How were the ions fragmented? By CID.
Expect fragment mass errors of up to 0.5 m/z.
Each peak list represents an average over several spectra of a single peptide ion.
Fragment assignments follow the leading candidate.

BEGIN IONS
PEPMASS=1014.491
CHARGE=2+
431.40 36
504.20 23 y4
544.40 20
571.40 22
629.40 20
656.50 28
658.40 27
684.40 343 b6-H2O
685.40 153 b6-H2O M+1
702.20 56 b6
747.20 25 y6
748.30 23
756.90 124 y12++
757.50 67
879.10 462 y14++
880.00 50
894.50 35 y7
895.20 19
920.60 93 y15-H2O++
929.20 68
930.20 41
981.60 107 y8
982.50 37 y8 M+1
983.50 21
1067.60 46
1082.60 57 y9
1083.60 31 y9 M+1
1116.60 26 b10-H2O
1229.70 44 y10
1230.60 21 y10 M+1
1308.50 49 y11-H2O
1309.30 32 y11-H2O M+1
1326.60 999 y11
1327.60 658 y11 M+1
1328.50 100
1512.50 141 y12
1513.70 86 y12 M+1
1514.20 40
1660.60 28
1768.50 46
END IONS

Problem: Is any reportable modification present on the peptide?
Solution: Negative.

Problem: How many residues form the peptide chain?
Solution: It contains 17 residues.

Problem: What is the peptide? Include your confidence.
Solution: LGTPFWPFTSFNEEDIK
Match probability: 99%

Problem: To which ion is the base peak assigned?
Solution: m/z 1326.60 is assigned as y11, that is, the last 11 residues (PFTSFNEEDIK), charge 1+.

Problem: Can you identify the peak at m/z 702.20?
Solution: It is b6 at m/z 702.20: the first 6 residues (LGTPFW), charge 1+.